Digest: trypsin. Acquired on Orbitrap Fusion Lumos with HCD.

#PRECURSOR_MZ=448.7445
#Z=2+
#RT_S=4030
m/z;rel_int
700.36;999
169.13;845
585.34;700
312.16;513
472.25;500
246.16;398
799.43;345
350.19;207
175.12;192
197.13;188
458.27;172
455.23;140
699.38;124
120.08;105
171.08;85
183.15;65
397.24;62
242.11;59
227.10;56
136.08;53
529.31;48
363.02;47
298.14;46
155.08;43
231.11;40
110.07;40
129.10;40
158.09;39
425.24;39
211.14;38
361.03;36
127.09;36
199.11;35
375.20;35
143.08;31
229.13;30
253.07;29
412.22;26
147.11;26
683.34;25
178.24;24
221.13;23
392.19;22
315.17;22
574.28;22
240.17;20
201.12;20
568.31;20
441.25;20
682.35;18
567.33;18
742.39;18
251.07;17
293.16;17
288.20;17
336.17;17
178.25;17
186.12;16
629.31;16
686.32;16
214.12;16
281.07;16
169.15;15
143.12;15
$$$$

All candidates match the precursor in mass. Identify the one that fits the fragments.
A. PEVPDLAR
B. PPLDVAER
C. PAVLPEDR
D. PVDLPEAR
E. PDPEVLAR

D - PVDLPEAR.

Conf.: 0.99
Ion assignments:
mz,ion
175.12,y1
246.16,y2
375.20,y3
472.25,y4
585.34,y5
700.36,y6
799.43,y7
197.13,b2
312.16,b3
425.24,b4
158.09,y1-NH3
229.13,y2-NH3
455.23,y4-NH3
567.33,y5-H2O
568.31,y5-NH3
682.35,y6-H2O
683.34,y6-NH3
169.13,a2
397.24,a4
183.15,internal-LP-CO
199.11,internal-PE-CO
211.14,internal-LP
227.10,internal-PE
298.14,internal-PEA